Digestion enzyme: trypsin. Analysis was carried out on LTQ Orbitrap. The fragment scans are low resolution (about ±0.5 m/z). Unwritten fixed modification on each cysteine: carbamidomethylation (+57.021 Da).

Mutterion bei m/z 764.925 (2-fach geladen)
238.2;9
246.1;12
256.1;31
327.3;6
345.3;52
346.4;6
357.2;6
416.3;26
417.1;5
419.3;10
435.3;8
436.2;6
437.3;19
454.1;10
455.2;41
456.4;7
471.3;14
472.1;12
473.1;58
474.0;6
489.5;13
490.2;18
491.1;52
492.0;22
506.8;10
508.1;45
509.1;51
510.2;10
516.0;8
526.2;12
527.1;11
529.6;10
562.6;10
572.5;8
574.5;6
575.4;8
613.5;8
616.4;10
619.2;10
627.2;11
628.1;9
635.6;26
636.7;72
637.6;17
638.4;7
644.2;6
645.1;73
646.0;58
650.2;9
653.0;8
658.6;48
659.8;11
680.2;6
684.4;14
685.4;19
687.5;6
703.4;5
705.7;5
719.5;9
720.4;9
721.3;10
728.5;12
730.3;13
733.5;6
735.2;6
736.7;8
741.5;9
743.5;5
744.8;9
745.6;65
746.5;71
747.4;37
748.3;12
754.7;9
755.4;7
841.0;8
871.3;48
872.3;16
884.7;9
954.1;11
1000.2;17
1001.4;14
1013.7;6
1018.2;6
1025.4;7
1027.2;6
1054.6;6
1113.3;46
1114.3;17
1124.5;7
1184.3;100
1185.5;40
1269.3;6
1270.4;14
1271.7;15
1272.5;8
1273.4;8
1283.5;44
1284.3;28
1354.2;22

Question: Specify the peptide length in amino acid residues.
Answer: 13 residues.

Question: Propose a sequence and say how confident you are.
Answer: {"[-17.0265]-QIYQEIIELAVAR": 0.95}

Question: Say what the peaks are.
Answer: 246.1 y2, 345.3 y3, 416.3 y4, 516.0 b4, 645.1 b5, 871.3 b7, 1000.2 b8, 1113.3 b9, 1184.3 b10, 1283.5 b11, 1124.5 y10-NH3, 627.2 b5-H2O, 417.1 y4 isotope, 872.3 b7 isotope, 1114.3 b9 isotope, 1185.5 b10 isotope, 1284.3 b11 isotope